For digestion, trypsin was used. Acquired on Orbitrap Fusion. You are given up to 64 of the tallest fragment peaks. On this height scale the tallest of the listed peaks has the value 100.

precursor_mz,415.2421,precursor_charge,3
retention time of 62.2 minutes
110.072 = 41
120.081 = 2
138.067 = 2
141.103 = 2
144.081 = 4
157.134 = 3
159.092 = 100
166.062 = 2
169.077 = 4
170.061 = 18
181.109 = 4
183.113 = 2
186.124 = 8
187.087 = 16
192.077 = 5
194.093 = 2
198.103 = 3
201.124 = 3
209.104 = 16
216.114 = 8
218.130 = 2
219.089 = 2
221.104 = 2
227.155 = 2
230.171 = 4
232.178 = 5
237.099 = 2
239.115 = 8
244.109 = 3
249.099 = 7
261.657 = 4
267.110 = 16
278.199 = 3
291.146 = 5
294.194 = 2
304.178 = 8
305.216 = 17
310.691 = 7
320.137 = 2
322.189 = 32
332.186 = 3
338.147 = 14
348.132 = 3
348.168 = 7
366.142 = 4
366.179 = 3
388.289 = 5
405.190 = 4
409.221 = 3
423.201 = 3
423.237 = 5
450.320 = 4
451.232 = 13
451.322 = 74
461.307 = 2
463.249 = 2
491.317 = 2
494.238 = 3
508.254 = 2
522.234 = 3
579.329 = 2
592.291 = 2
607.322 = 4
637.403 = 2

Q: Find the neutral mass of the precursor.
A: The value is 1242.704 Da, the product of (m/z − 1.00728) and 3.

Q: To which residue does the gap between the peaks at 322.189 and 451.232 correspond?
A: The spacing comes out at 129.043. That corresponds to glutamate (E), residue mass 129.043.

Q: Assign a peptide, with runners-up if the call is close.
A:
* LAHEVGWK[TMTpro] - 90%

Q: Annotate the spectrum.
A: 451.322 (y1) | 637.403 (y2) | 322.189 (b3) | 451.232 (b4) | 607.322 (b6) | 310.691 (y2-NH3++) | 304.178 (b3-H2O) | 157.134 (a2) | 294.194 (a3) | 423.237 (a4) | 579.329 (a6) | 181.109 (internal-AH-CO) | 209.104 (internal-AH) | 216.114 (internal-GW-CO) | 239.115 (internal-HE-CO) | 244.109 (internal-GW) | 249.099 (internal-HE-H2O) | 267.110 (internal-HE) | 320.137 (internal-AHE-H2O) | 338.147 (internal-AHE) | 348.168 (internal-HEV-H2O) | 366.179 (internal-HEV) | 423.201 (internal-HEVG) | 110.072 (imm H) | 159.092 (imm W) | 305.216 (cleaved tag)

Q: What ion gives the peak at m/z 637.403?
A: The peak at m/z 637.403 is assigned to y2, which represents the last 2 residues (WK), charge 1+.

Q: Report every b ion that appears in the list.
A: b3, b4 and b6.